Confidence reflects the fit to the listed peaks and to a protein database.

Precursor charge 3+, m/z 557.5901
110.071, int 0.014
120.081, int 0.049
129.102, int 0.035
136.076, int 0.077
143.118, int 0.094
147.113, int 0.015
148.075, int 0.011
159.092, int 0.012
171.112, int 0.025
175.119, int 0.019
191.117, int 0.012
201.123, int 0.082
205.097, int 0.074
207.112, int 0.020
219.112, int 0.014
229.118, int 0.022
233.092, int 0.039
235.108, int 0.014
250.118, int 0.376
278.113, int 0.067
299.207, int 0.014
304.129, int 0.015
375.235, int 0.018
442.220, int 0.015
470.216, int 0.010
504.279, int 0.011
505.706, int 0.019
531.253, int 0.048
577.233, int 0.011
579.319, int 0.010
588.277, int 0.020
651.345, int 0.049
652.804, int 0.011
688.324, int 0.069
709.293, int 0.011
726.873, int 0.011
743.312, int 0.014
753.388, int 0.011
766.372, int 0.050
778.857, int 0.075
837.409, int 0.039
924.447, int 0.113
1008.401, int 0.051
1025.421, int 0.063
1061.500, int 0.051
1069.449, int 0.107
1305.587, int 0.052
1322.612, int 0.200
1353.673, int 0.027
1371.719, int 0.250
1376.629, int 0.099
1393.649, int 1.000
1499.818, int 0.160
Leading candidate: (+57.02)-GYAFNHSADFETVR
Estimated probability: 0.85
Alternative assignments: another sequence or form (prob. 0.15)
Mods: carbamidomethylation on the N-terminus; Chemical formula: C74H103N21O24; Theoretical neutral mass: 1669.7485 Da; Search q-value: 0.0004; Observed mass: 1669.748 Da
Fragment annotation: H immonium 110.07; F immonium 120.08; Y immonium 136.08; y1 175.12; internal-AF-CO 191.12; internal-TV 201.12; internal-YA-CO 207.11; internal-AF 219.11; internal-YA 235.11; a2 250.12; b2 278.11; y3 375.24; internal-AFNH 470.22; y4 504.28; y9 2+ 531.25; y10 2+ 588.28; y5 651.35; y11-H2O 2+ 652.80; y12-H2O 2+ 688.32; y6 766.37; y13 2+ 778.86; y7 837.41; y8 924.45; y9 1061.50; y11-NH3 1305.59; y11 1322.61; y12-NH3 1376.63; y12 1393.65

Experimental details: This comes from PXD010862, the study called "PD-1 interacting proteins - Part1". Sample species: Mus musculus. Conditions of this sample: material: CD4+ effector T cells; extract: Strep-Tactin affinity purification of PD-1 complexes. enzyme=trypsin. Mass spectrometer used: Orbitrap Fusion Lumos. Fragments with a clear isotope pattern were recalculated as singly charged ions.